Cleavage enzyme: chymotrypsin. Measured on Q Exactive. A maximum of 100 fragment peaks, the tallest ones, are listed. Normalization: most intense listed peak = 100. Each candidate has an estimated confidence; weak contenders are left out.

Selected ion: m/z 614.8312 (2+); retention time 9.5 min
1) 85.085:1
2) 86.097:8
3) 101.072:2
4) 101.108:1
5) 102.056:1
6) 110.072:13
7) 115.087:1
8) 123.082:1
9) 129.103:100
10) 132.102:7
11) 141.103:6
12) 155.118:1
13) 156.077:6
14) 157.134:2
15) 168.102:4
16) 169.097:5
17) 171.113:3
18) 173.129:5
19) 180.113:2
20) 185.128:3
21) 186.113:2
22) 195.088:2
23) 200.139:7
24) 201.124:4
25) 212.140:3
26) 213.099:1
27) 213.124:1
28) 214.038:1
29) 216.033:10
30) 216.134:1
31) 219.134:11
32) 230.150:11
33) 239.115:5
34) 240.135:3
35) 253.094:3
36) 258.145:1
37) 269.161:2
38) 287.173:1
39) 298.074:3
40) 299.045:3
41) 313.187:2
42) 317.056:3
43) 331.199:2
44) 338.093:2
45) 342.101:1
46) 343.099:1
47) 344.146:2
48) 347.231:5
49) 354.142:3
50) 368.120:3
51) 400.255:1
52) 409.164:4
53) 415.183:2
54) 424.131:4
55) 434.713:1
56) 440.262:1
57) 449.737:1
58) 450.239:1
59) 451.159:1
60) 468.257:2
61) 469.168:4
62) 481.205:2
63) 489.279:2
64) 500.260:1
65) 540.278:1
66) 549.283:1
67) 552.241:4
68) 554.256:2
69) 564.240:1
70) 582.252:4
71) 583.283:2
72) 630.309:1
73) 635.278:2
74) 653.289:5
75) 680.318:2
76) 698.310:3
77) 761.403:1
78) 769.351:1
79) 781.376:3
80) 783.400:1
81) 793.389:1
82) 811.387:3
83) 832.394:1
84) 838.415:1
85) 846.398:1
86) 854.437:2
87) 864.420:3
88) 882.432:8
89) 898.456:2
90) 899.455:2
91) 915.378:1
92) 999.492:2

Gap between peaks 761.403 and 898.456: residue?
The step is 137.053; histidine (H) has residue mass 137.059 and matches it.

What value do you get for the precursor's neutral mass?
It is 1227.648 Da, since (m/z − 1.00728) × 2 gives that value.

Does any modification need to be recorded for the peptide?
No, nothing to report.

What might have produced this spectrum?
#1 TKTHDDLAKSL (prob. 0.99)

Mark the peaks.
132.102 (y1), 219.134 (y2), 347.231 (y3), 761.403 (y7), 898.456 (y8), 449.737 (y8++), 500.260 (y9++), 230.150 (b2), 331.199 (b3), 468.257 (b4), 583.283 (b5), 698.310 (b6), 811.387 (b7), 882.432 (b8), 549.283 (b10++), 201.124 (y2-H2O), 400.255 (y4-H2O), 212.140 (b2-H2O), 213.124 (b2-NH3), 313.187 (b3-H2O), 450.239 (b4-H2O), 793.389 (b7-H2O), 864.420 (b8-H2O), 540.278 (b10-H2O++), 440.262 (a4), 783.400 (a7), 854.437 (a8), 269.161 (int AKS-H2O), 287.173 (int AKS), 344.146 (int DDL), 354.142 (int THD), 368.120 (int HDD), 415.183 (int DDLA), 469.168 (int THDD), 481.205 (int HDDL), 86.097 (L/I immonium), 101.108 (K immonium), 110.072 (H immonium)

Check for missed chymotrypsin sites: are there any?
The peptide has 1, after L7.

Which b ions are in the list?
b2, b3, b4, b5, b6, b7, b8 and b10.